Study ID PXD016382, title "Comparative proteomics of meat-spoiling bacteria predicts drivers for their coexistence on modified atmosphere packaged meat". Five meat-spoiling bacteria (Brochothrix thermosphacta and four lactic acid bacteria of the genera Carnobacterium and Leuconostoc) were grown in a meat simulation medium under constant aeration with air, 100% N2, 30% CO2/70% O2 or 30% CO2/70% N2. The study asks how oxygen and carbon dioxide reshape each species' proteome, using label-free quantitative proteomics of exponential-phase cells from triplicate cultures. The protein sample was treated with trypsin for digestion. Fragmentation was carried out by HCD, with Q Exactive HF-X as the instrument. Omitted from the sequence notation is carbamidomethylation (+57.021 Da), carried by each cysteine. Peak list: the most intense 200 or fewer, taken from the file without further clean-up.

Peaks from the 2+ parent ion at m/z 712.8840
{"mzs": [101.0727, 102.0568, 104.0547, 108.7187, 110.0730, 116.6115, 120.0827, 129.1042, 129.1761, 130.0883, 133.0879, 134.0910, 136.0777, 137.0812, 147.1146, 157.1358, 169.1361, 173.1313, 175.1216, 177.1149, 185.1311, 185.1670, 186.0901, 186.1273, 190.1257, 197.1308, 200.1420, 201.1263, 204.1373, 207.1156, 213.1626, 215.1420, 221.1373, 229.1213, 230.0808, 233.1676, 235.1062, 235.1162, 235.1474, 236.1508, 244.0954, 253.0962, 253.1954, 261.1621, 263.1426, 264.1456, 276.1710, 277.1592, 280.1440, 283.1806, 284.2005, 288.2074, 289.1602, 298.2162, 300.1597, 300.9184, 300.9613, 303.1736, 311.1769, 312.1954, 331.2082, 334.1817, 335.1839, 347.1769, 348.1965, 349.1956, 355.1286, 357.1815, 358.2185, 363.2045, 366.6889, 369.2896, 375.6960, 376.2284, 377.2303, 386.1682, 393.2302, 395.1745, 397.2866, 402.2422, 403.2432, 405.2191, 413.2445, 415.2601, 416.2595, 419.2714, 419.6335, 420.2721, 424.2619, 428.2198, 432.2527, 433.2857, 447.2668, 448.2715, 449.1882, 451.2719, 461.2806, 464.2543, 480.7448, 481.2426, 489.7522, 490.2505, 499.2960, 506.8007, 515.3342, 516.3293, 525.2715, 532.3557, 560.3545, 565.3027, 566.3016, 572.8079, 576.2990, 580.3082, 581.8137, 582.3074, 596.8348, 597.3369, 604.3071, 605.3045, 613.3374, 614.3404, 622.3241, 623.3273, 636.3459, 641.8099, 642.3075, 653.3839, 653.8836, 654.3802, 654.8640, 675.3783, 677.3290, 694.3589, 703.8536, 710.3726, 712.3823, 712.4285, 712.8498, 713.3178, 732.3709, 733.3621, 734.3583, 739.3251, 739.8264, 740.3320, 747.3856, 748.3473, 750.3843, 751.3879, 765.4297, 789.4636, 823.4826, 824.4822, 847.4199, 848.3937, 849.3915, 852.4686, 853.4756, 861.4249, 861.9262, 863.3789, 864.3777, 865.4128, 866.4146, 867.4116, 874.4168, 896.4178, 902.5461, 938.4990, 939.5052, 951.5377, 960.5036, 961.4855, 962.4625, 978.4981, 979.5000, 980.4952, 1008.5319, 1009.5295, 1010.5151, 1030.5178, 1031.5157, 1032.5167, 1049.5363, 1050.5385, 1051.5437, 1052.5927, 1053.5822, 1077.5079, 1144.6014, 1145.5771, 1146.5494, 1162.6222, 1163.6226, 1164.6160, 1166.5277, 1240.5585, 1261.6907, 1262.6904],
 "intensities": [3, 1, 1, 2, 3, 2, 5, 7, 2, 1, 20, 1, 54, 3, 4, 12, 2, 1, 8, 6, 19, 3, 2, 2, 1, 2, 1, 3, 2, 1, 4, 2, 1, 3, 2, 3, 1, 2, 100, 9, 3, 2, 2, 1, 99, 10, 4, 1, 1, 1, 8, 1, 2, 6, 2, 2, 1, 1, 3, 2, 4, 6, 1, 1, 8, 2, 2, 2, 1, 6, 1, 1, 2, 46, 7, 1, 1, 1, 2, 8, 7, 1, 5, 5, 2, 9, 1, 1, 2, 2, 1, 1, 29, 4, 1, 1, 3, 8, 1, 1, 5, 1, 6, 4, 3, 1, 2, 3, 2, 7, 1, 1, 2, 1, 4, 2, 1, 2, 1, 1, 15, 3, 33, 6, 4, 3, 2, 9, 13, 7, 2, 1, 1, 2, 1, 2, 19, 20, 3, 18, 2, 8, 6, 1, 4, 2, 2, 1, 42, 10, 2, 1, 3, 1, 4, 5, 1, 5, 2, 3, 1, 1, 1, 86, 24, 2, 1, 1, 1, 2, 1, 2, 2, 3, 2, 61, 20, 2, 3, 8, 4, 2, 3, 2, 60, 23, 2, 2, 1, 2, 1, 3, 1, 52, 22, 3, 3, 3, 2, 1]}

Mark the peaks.
* 175.1216 = y1 +R
* 276.1710 = y2 +T
* 363.2045 = y3 +S
* 464.2543 = y4 +T
* 565.3027 = y5 +T
* 622.3241 = y6 +G
* 750.3843 = y7 +Q
* 375.6960 = y7++
* 865.4128 = y8 +D
* 978.4981 = y9 +I
* 489.7522 = y9++
* 1049.5363 = y10 +A
* 525.2715 = y10++
* 1162.6222 = y11 +L
* 581.8137 = y11++
* 1261.6907 = y12 +V
* 263.1426 = b2 +YV
* 376.2284 = b3 +L
* 447.2668 = b4 +A
* 560.3545 = b5 +I
* 675.3783 = b6 +D
* 604.3071 = y6-H2O
* 732.3709 = y7-H2O
* 733.3621 = y7-NH3
* 366.6889 = y7-H2O++
* 848.3937 = y8-NH3
* 480.7448 = y9-H2O++
* 481.2426 = y9-NH3++
* 1144.6014 = y11-H2O
* 572.8079 = y11-H2O++
* 358.2185 = b3-H2O
* 235.1474 = a2
* 419.2714 = a4
* 532.3557 = a5
* 157.1358 = int LA-CO
* 185.1311 = int LA
* 185.1670 = int VL-CO
* 186.0901 = int QG
* 201.1263 = int ID-CO
* 213.1626 = int VL
* 229.1213 = int ID
* 244.0954 = int DQ
* 284.2005 = int VLA
* 298.2162 = int LAI
* 300.1597 = int AID
* 357.1815 = int IDQ
* 397.2866 = int VLAI
* 413.2445 = int LAID
* 428.2198 = int AIDQ
* 101.0727 = imm. Q
* 136.0777 = imm. Y
* 137.0812 = imm. Y M+1
* 236.1508 = a2 M+1
* 264.1456 = b2 M+1
* 377.2303 = b3 M+1
* 420.2721 = a4 M+1
* 448.2715 = b4 M+1
* 490.2505 = y9++ M+1
* 566.3016 = y5 M+1
* 623.3273 = y6 M+1
* 751.3879 = y7 M+1
* 849.3915 = y8-NH3 M+1
* 866.4146 = y8 M+1
* 867.4116 = y8 M+2
* 979.5000 = y9 M+1
* 980.4952 = y9 M+2
* 1050.5385 = y10 M+1
* 1051.5437 = y10 M+2
* 1163.6226 = y11 M+1
* 1164.6160 = y11 M+2
* 1262.6904 = y12 M+1

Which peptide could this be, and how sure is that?
YVLAIDQGTTSTR
Estimated confidence: almost certain

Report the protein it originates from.
Glycerol kinase (glpK, A0AAW8RBP6, Carnobacterium divergens), residues 5 to 17 (other genes whose proteins hold it: 1).

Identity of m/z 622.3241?
The peak at m/z 622.3241 is y6: the last 6 residues (GTTSTR), charge 1+.

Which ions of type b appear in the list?
b2, b3, b4, b5 and b6.

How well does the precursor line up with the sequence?
The theoretical m/z is 712.8726, which gives an error of +15.9 ppm.